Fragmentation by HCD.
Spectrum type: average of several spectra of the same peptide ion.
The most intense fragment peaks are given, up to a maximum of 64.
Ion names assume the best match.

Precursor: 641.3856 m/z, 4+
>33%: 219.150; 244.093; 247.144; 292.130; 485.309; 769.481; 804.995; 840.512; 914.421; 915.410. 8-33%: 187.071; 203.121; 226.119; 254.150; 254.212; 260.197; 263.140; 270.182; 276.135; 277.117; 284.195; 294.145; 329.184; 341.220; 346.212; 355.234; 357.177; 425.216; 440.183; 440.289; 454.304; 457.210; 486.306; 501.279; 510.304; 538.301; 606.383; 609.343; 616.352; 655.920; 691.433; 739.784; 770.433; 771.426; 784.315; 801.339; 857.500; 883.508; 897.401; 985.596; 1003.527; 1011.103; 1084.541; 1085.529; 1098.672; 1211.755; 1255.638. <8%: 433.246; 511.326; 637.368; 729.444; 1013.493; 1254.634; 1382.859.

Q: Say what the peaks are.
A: {"260.197": "y2 +IK", "485.309": "y4 +PQ", "616.352": "y5 +M", "729.444": "y6 +L", "857.500": "y7 +Q", "985.596": "y8 +K", "1098.672": "y9 +I", "1211.755": "y10 +L", "606.383": "y10^2+", "655.920": "y11^2+ +V", "691.433": "y12^2+ +A", "769.481": "y14^2+ +GV", "804.995": "y15^2+ +A", "840.512": "y16^2+ +A", "1011.103": "y21^2+", "739.784": "y23^3+ +PV", "247.144": "b2 +VF", "346.212": "b3 +V", "770.433": "b9", "883.508": "b10 +L", "219.150": "a2", "226.119": "int. PQ", "254.150": "int. PVG", "270.182": "int. VAV", "284.195": "int. AVL", "425.216": "int. PVGGGG", "486.306": "y4 isotope", "771.426": "b9 isotope"}

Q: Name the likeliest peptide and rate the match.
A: VFVPVGGGGLAAGVAVLIKQLMPQIK - 99%

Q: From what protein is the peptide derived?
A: L-threonine dehydratase biosynthetic IlvA (ilvA, P04968), residues 183 to 208.

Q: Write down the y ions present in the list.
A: y2, y4, y5, y6, y7, y8, y9, y10, y11, y12, y14, y15, y16, y21 and y23.

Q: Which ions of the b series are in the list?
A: b2, b3, b9 and b10.

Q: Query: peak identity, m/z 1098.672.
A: m/z 1098.672 represents y9, namely the last 9 residues (IKQLMPQIK), charge 1+.